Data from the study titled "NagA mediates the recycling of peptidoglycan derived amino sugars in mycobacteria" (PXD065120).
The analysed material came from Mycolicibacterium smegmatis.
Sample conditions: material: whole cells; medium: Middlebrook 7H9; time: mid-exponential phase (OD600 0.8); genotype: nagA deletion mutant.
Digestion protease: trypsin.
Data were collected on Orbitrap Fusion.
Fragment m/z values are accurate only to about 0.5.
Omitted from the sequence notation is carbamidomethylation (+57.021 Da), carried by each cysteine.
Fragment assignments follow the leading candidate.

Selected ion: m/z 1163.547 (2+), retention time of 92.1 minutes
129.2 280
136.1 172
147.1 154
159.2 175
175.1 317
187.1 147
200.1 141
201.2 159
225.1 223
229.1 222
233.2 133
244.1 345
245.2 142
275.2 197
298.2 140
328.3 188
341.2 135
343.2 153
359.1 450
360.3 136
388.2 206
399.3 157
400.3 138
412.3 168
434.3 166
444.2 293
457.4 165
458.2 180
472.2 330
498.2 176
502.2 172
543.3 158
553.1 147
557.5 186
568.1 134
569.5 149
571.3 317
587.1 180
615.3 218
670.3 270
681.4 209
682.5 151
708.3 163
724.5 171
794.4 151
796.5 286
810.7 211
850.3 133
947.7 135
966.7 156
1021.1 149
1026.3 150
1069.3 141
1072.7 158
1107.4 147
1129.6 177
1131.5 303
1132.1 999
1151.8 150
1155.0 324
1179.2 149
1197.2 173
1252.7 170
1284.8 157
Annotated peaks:
175.1	y(1)
244.1	b(2)
359.1	b(3)
360.3	b(3) 13C
444.2	a(4)
472.2	b(4)
543.3	a(5)
571.3	b(5)
670.3	b(6)
708.3	y(6)
1155.0	parent-H2O++
Potential peptides:
1. DQDIVVVGGGDSAM(ox)EEATFLTR (prob. 90%)
Modified residues: oxidation on M14
Elemental formula: C97H156N26O38S
Share of listed intensity explained: 24%
Bonds covered: 7 of 21
Source protein: Thioredoxin reductase (trxB, I7FW12)
Order not shown by the fragments: D1-Q2, V7-E16, A17-T21